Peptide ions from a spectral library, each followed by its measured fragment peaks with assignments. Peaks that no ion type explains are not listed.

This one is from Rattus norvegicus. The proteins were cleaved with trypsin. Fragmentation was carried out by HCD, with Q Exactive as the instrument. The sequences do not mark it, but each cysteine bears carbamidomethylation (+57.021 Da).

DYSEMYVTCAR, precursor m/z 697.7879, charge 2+
175.1187 39 y1
251.1029 100 a2
279.0989 29 b2
348.1193 28 b3-H2O
507.2357 39 y4
606.3004 44 y5
769.3648 74 y6
900.4070 42 y7
1029.4583 25 y8
1116.4783 41 y9
Assignment confidence: 99%

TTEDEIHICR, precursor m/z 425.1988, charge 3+
175.1207 100 y1
203.1030 41 b2
293.1497 27 y4 2+
335.1480 47 y2
448.2326 73 y3
527.2421 27 y8-H2O 2+
585.2914 92 y4
698.3759 25 y5
Assignment confidence: 99%

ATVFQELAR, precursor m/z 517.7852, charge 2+
145.0968 17 a2
155.0812 13 b2-H2O
173.0919 24 b2
173.1279 15 internal TV-CO
175.1189 16 y1
183.1129 3 internal TV-H2O
201.1242 6 internal TV
219.1485 13 internal VF-CO
246.1557 9 y2
247.1429 3 internal VF
254.1501 34 b3-H2O
258.1096 4 internal QE
272.1610 4 b3
276.1350 8 internal FQ
359.2411 17 y3
405.1771 4 internal FQE
471.2586 3 y4-NH3
488.2814 24 y4
598.3271 4 y5-H2O
599.3177 9 y5-NH3
616.3414 54 y5
746.3851 4 y6-NH3
763.4084 100 y6
862.4783 34 y7
Assignment confidence: 99%